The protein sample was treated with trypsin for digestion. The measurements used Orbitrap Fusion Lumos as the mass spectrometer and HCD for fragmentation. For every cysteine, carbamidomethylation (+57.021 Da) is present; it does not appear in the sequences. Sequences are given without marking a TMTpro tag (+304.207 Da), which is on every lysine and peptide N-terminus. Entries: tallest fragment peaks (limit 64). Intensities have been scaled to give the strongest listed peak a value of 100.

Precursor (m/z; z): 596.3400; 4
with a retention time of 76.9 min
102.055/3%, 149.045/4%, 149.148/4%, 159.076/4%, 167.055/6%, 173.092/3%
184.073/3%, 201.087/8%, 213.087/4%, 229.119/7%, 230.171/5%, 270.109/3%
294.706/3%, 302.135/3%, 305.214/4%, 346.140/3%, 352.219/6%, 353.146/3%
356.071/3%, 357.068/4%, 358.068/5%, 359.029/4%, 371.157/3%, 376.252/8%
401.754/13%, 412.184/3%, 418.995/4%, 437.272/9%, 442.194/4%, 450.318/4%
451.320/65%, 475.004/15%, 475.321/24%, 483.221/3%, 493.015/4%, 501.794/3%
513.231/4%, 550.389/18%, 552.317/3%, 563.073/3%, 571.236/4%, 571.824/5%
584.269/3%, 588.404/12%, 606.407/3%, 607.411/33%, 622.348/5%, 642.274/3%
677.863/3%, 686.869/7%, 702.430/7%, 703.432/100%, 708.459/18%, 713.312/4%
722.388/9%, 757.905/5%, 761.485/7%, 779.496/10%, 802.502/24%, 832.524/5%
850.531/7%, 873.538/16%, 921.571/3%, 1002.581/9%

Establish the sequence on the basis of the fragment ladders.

The precursor is at m/z 596.3400, its charge is 4+, and its neutral mass is 2381.331 Da.

With water plus a proton (19.018) as the starting point, the y ladder from the C-terminus reads:
y1 451.320: +432.302 = K(+304.21)
y2 550.389: +99.069 = V
y3 607.411: +57.022 = G
y4 708.459: +101.048 = T
y5 779.496: +71.037 = A
y6 850.531: +71.035 = A
y7 921.571: +71.040 = A
The last y ion falls 1460.77 short of MH+, which corresponds to residues not identified by this step

With a proton (1.007) as the starting point, the b ladder from the N-terminus reads:
b1 376.252: +375.245 = A with the terminal +304.21
b2 475.321: +99.069 = V
b3 588.404: +113.083 = L/I
b4 703.432: +115.028 = D
b5 802.502: +99.070 = V
b6 873.538: +71.036 = A
b7 1002.581: +129.043 = E

The complement of y 921.571 lies 459.19 from b 1002.581: residues not identified by this step

What the steps support is AVLDVAE<gap 459.19>AAATGVK; they leave the rest open. Read L as L or I.

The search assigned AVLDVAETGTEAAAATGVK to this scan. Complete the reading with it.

The gap of 459.19 is TGTEA, calculated 459.197.
Calculated mass 2381.330 Da; observed 2381.331 Da.

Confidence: 99%
Labelled peaks: y1 +K at 451.320 | y2 +V at 550.389 | y3 +G at 607.411 | y4 +T at 708.459 | y5 +A at 779.496 | y6 +A at 850.531 | y7 +A at 921.571 | b1 +A at 376.252 | b2 +V at 475.321 | b3 +L at 588.404 | b4 +D at 703.432 | b5 +V at 802.502 | b6 +A at 873.538 | b7 +E at 1002.581 | y5-H2O at 761.485 | y6-H2O at 832.524 | internal-TG at 159.076 | internal-AT at 173.092 | internal-AE at 201.087 | internal-LD at 229.119 | internal-AET at 302.135 | E immonium at 102.055 | tag ion at 305.214